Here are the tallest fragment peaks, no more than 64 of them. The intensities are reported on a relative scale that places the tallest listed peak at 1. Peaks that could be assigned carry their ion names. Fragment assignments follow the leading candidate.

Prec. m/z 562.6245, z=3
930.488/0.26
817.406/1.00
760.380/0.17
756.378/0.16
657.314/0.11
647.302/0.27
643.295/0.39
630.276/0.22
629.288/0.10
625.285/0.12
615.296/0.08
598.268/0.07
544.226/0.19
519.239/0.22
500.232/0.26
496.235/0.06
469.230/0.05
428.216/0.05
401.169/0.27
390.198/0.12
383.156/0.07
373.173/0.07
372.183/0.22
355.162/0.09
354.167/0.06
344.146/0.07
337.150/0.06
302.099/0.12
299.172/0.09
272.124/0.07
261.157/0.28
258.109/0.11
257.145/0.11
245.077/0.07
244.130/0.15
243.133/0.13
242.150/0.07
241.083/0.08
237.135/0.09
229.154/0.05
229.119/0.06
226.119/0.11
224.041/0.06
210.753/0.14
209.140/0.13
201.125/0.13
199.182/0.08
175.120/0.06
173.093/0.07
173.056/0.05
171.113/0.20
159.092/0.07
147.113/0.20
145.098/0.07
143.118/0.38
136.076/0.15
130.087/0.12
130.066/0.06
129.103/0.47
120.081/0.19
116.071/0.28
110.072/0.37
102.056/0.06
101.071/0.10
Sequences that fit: no reliable match
Observed mass: 1684.852 Da

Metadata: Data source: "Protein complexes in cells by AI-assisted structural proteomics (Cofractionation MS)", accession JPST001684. The sample was obtained from Bacillus subtilis subsp. subtilis str. 168. Sample details: strain: 168. Peptides were generated by digestion with trypsin. Instrument used: Q Exactive.